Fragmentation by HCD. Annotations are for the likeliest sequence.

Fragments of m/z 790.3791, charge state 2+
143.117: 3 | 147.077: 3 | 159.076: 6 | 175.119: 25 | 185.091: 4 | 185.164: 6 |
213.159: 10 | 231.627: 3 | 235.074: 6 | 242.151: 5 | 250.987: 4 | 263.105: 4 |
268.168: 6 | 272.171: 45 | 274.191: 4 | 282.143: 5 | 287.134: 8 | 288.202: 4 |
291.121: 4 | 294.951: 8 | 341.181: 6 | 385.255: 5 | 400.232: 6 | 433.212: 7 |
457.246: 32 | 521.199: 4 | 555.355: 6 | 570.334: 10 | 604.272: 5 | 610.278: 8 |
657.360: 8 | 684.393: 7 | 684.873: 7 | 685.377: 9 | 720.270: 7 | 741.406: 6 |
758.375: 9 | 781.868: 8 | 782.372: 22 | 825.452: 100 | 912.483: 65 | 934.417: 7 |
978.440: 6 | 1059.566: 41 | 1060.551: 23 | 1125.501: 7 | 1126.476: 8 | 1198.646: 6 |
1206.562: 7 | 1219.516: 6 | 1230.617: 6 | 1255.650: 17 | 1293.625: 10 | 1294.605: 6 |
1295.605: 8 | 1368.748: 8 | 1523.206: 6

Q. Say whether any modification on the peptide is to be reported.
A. Yes. Mods: oxidation on M5.

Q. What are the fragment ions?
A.
- 175.119: y1 +R
- 272.171: y2 +P
- 400.232: y3 +Q
- 457.246: y4 +G
- 570.334: y5 +I
- 657.360: y6 +S
- 825.452: y8 +PA
- 912.483: y9 +S
- 1059.566: y10 +F
- 1293.625: y12 +SM[Oxidation]
- 159.076: b2 +TG
- 287.134: b3 +Q
- 521.199: b5 +SM[Oxidation]
- 604.272: b6-CH4SO
- 758.375: prec-CH4SO^2
- 781.868: prec-NH3^2
- 185.091: internal SP
- 235.074: internal SM[Oxidation]

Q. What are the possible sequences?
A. TGQSM[Oxidation]FSPASIGQPR, 0.99